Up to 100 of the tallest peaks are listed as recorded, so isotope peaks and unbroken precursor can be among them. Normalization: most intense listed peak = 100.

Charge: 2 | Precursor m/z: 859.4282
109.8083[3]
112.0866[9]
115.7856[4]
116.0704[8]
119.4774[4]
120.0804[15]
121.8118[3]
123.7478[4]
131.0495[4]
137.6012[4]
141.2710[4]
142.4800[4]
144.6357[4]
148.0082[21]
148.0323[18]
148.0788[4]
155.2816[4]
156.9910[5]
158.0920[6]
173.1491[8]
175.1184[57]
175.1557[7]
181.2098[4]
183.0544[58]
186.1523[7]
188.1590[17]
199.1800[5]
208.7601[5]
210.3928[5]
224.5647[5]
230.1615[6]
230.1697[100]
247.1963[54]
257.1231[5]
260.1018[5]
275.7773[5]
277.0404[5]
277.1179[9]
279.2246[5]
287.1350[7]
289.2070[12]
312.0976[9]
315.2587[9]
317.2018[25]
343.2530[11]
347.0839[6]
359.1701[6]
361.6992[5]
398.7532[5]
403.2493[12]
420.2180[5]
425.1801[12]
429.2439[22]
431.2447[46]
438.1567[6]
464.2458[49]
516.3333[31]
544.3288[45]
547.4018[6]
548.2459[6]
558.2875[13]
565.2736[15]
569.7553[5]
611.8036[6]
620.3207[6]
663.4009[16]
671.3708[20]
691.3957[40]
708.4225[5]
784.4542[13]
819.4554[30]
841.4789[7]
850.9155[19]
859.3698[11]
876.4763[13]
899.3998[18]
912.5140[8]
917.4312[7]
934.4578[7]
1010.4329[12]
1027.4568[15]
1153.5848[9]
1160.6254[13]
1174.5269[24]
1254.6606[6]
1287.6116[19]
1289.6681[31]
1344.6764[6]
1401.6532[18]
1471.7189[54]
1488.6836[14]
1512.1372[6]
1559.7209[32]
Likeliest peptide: [+229.1629]-SNLFQGSW[+3.9949]NFER
Certainty: 90%
Other possibilities: none
Mods: a TMT 6/10/11-plex tag on the N-terminus and oxidation to kynurenine on W8; Calculated monoisotopic mass: 1716.8423 Da; Error: -0.2 ppm; Cleavages seen: 8 of 11; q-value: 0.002; Observed mass: 1716.842 Da
Ions assigned:
  112.0866 immonium R-NH3
  120.0804 immonium F
  158.0920 y1-NH3
  175.1184 y1
  230.1697 cleaved tag
  287.1350 y2-NH3
  289.2070 a1
  317.2018 b1
  403.2493 a2
  431.2447 b2
  516.3333 a3
  544.3288 b3
  548.2459 y4-NH3
  565.2736 y4
  663.4009 a4
  691.3957 b4
  819.4554 b5
  850.9155 precursor-NH3²⁺
  876.4763 b6
  899.3998 y7
  1010.4329 y8-NH3
  1027.4568 y8
  1153.5848 b8
  1174.5269 y9
  1287.6116 y10
  1401.6532 y11

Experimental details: Enzyme: trypsin. Instrument for these spectra: Orbitrap Fusion Lumos.